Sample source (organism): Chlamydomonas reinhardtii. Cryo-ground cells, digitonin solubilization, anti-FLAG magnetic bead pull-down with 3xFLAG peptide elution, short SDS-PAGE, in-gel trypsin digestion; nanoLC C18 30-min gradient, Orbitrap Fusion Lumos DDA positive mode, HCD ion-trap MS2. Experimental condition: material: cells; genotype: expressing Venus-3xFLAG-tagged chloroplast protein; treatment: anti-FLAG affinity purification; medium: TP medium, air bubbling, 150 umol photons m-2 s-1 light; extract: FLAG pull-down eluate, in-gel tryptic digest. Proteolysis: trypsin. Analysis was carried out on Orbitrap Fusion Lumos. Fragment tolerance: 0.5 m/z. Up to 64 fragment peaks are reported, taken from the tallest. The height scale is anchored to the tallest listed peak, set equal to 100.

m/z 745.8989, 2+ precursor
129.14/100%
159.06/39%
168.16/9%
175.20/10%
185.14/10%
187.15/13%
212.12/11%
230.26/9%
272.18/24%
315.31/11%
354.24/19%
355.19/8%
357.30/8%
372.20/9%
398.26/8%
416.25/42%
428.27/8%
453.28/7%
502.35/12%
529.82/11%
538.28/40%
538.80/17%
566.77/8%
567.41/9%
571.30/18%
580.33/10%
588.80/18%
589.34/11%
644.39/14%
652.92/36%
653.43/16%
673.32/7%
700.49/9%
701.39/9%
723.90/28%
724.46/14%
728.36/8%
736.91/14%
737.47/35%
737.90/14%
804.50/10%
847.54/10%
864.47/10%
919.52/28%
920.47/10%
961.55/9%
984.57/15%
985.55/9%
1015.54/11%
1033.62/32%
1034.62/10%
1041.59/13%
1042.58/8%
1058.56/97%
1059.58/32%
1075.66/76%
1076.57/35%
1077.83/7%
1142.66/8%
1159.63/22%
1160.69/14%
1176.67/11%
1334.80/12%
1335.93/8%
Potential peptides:
1) SVKTPNYIC[Carbamidomethyl]RPR	99%
Chemical formula: C64H107N21O18S | Species: Chlamydomonas reinhardtii | Residues whose order the peaks leave open: S1-V2, P5-N6, Y7-C9
Peaks accounted for: 175.20 (y1), 272.18 (y2), 428.27 (y3), 864.47 (y6), 1075.66 (y8), 538.28 (y8++), 1176.67 (y9), 588.80 (y9++), 652.92 (y10++), 187.15 (b2), 315.31 (b3), 416.25 (b4), 571.30 (y4-NH3), 847.54 (y6-NH3), 961.55 (y7-NH3), 1058.56 (y8-NH3), 1159.63 (y9-NH3), 398.26 (b4-H2O), 159.06 (a2), 736.91 (precursor-H2O++), 1059.58 (y8-NH3 isotope), 1076.57 (y8 isotope), 1160.69 (y9-NH3 isotope)